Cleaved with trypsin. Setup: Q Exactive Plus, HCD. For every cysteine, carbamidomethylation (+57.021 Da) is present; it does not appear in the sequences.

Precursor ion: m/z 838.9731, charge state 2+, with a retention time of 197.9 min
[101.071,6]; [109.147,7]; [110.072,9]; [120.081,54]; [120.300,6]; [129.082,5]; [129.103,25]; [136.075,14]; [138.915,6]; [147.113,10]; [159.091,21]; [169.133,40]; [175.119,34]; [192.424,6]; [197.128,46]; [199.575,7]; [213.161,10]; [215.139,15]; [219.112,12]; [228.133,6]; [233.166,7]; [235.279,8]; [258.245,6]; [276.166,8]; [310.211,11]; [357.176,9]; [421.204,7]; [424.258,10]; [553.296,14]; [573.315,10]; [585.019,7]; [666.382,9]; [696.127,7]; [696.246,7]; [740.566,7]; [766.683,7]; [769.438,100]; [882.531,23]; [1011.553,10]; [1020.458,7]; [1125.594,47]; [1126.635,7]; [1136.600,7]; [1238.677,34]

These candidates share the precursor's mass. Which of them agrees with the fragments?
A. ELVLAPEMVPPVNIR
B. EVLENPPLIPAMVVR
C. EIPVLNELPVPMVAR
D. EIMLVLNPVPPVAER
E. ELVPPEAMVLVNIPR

Choice C, EIPVLNELPVPMVAR. Tally of matched b and y ions: 1 for A, 1 for B, 8 for C, 1 for D and 2 for E.

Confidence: 99%
Fragment assignments: [(769.44, "y7+"), (1125.59, "y10+"), (175.12, "y1+"), (1238.68, "y11+"), (882.53, "y8+"), (215.14, "a2+"), (553.30, "PVLNE internal"), (310.21, "IPV internal"), (573.32, "y5+"), (1011.55, "y9+"), (424.26, "PVLN internal"), (357.18, "LNE internal"), (666.38, "b6+")]